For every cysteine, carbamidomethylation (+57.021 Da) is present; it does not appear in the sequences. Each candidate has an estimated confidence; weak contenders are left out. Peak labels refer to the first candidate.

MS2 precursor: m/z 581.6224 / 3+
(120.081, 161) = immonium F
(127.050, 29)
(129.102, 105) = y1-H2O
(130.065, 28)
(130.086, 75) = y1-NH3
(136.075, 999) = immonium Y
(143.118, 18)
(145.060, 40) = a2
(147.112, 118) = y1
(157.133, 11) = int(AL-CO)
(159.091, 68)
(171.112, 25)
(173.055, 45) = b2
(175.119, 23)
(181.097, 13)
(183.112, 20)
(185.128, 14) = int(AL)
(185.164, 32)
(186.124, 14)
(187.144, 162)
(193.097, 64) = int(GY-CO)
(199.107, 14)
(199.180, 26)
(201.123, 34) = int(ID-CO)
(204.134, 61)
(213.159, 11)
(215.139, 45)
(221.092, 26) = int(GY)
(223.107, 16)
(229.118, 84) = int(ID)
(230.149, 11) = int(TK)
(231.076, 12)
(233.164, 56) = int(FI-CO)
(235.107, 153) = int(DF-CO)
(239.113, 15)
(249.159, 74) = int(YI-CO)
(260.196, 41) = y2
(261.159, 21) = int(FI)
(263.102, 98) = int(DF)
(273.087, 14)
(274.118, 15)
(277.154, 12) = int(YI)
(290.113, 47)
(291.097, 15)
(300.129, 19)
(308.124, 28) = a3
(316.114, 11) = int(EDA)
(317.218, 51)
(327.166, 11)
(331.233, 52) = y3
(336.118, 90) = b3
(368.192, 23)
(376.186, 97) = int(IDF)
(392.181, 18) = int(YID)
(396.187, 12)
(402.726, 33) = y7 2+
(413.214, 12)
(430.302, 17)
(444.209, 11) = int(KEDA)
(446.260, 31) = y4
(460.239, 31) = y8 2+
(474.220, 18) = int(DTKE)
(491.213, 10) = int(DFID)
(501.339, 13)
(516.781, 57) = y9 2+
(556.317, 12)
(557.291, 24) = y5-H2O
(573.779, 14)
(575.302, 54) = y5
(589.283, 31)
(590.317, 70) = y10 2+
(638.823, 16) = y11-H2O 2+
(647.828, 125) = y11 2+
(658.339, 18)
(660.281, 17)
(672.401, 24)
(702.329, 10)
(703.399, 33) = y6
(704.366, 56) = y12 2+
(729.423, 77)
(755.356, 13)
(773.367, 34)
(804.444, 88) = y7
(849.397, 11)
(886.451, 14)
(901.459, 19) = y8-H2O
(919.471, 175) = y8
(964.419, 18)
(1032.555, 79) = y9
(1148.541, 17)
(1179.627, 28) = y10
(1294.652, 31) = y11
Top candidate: DGYIDFIDTKEDALK, probability 0.99
Modified residues: none | Chemical formula: C78H119N17O28 | Precursor error: +2.5 ppm | Explained intensity: 75% | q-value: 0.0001 | Protein: 5-methylthioadenosine/S-adenosylhomocysteine deaminase (mtaD, A3DEQ2) | Position in protein: 29-43 | Taxon: Acetivibrio thermocellus | Stretches of unproven order: D1-G2

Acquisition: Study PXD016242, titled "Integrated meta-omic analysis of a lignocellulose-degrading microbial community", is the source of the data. Proteins were proteolysed with trypsin. The spectra come from Q Exactive, and fragmentation was by HCD.